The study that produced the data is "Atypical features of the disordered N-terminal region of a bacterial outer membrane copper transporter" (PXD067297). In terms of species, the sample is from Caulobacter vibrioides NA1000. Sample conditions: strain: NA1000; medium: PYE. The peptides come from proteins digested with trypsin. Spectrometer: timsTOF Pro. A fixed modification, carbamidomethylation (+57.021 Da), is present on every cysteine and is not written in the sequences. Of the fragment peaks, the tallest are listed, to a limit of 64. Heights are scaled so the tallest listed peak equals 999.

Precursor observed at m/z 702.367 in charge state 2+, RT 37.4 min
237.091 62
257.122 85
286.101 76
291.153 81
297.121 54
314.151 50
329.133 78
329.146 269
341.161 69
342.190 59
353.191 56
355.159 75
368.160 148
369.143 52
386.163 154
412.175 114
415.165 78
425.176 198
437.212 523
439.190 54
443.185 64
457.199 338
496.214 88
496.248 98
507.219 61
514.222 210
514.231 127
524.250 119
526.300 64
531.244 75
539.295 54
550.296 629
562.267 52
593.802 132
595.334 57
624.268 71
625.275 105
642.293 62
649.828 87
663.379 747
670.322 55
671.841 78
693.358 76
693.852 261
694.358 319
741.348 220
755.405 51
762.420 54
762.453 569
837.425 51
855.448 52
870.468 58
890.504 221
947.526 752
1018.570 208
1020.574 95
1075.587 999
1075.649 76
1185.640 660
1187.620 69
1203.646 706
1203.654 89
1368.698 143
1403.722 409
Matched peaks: 437.212 -> y3 | 550.296 -> y4 | 663.379 -> y5 | 762.453 -> y6 | 890.504 -> y7 | 947.526 -> y8 | 1018.570 -> y9 | 1075.587 -> y10 | 1203.646 -> y11 | 329.146 -> b3 | 386.163 -> b4 | 457.199 -> b5 | 514.222 -> b6 | 741.348 -> b8 | 1185.640 -> y11-H2O | 368.160 -> b4-H2O | 369.143 -> b4-NH3 | 439.190 -> b5-H2O | 496.214 -> b6-H2O | 624.268 -> b7-H2O | 693.358 -> precursor-H2O++ | 693.852 -> precursor-NH3++ | 1403.722 -> precursor | 257.122 -> internal QGA | 694.358 -> precursor-NH3++ 13C
Putative peptide: AEQGAGQVLLFDR
Est. probability: 0.99
Not ruled out: none found
Modifications: none
Molecular formula: C61H98N18O20
Matched intensity: 74%
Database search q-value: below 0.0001
Precursor neutral mass: 1402.719 Da